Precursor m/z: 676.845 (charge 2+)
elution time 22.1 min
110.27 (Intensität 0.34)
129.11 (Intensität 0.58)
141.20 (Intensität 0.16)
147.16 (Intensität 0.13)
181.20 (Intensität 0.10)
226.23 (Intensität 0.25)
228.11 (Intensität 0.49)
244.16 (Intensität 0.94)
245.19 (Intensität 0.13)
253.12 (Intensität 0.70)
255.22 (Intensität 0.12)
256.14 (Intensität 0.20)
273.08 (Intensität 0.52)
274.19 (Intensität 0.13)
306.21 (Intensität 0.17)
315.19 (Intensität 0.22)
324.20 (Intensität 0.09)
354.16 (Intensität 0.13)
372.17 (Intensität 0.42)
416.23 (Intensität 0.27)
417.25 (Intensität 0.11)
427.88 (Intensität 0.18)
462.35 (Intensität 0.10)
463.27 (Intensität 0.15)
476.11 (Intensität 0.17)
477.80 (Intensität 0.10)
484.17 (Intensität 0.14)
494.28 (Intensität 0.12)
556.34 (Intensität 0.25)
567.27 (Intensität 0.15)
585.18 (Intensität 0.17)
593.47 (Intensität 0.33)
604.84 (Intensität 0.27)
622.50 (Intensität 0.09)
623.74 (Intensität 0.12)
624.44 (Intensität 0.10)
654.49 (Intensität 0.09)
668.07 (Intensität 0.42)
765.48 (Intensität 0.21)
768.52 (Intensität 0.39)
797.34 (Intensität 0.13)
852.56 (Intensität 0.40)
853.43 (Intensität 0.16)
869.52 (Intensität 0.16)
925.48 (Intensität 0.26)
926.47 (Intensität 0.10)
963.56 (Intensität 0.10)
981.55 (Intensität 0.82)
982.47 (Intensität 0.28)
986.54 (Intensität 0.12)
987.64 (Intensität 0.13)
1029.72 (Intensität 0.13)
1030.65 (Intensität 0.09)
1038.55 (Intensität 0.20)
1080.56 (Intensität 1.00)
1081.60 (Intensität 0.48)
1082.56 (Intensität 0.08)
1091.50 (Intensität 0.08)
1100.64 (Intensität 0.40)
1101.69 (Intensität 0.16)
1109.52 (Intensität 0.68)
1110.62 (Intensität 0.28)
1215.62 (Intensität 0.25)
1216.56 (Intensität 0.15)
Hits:
1. [+57.0215]-SKVESGDVGYVR (highly likely)
Modifications: carbamidomethylation on the N-terminus
Chemical formula: C57H93N17O21
Share of listed intensity explained: 37%
From protein: Peptidase S41 (BK022_26465, A0A1S1NZK6)
Protein's organism: Methylorubrum extorquens
Precursor neutral mass: 1351.675 Da
Fragment ions: y10 1080.56 | y9 981.55 | b2 273.08 | y10 iso1 1081.60 | p-H2O^2 668.07 | b3 372.17 | y8 852.56 | y5 593.47 | y9 iso1 982.47 | y11^2 604.84 | y7 765.48 | b2-NH3 or y2-H2O 256.14 | y8 iso1 853.43 | b4-NH3 484.17 | b3-H2O 354.16 | b2-H2O 255.22 | y4 494.28 | y9-H2O 963.56

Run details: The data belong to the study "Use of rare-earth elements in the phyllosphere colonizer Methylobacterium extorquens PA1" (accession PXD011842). Sampled organism(s): Methylorubrum extorquens PA1. Recorded for this sample: strain: PA1; material: bacterial cells. Enzyme used for proteolysis: trypsin. Instrument: Orbitrap Fusion; fragmentation: HCD. The fragment scans are low resolution (about ±0.5 m/z).